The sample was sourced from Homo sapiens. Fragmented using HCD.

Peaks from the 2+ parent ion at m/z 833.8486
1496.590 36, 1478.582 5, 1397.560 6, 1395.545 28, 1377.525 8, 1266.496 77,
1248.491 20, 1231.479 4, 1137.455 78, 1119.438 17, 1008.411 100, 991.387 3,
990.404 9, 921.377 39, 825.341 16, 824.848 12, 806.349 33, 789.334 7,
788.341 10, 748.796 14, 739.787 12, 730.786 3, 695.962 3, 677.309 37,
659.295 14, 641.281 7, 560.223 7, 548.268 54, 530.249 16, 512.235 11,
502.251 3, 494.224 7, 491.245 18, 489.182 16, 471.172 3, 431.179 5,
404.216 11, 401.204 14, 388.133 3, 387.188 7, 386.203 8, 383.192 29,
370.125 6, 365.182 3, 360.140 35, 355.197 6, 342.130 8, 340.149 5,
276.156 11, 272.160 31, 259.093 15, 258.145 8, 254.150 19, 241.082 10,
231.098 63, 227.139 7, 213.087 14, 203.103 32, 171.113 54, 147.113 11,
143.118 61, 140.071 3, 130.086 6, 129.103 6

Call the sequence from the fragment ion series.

Precursor record: m/z 833.8486 | charge 2+ | neutral mass 1665.683 Da.

y ions in order from the C-terminus, measured from water plus a proton (19.018):
y1 147.113: +128.095 = K
y2 276.156: +129.043 = E
y3 404.216: +128.060 = Q
y4 491.245: +87.029 = S
y5 548.268: +57.023 = G
y6 677.309: +129.041 = E
y7 806.349: +129.040 = E
y8 921.377: +115.028 = D
y9 1008.411: +87.034 = S
y10 1137.455: +129.044 = E
y11 1266.496: +129.041 = E
y12 1395.545: +129.049 = E
y13 1496.590: +101.045 = T
From the final y ion to the full peptide (MH+): 170.10 = tentatively A + V, or G + L/I, order unknown

b series read N-terminus first; origin at a proton (1.007):
b2 171.113: +170.106 = tentatively A + V, or G + L/I, order unknown
b3 272.160: +101.047 = T
b4 401.204: +129.044 = E
b5 530.249: +129.045 = E
b6 659.295: +129.046 = E
b ion 1119.438: +460.143 = unidentified residues

Together the steps give [170.106]TEEESDEEGSQEK, with each open stretch written as its mass.

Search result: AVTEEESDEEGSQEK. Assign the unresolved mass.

The gap of 170.106 is AV, calculated 170.106.
Its calculated mass is 1665.685 Da, and the precursor gives 1665.683.

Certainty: high
Assigned peaks:
1008.411,y9+
1137.455,y10+
1266.496,y11+
231.098,int TE
143.118,a2+
171.113,b2+
548.268,y5+
921.377,y8+
677.309,y6+
1496.590,y13+
360.140,int TEE
806.349,y7+
203.103,int TE-CO
272.160,b3+
383.192,b4-H2O+
1395.545,y12+
1248.491,y11-H2O+
254.150,b3-H2O+
491.245,y4+
1119.438,b10+
825.341,p-NH3++
530.249,b5+
489.182,int TEEE
259.093,int EE
659.295,b6+
401.204,b4+
213.087,int TE-H2O
748.796,y13++
739.787,y13-H2O++
824.848,p-H2O++
404.216,y3+
512.235,b5-H2O+
276.156,y2+
147.113,y1+
241.082,int EE-H2O
788.341,y7-H2O+
1377.525,y12-H2O+
386.203,y3-H2O+
258.145,y2-H2O+
342.130,int TEE-H2O
560.223,y10-H2O++
789.334,y7-NH3+
387.188,y3-NH3+
641.281,b6-H2O+
370.125,int EEE-H2O
130.086,y1-NH3+
129.103,y1-H2O+
1478.582,y13-H2O+
991.387,y9-NH3+
388.133,int EEE
502.251,a5+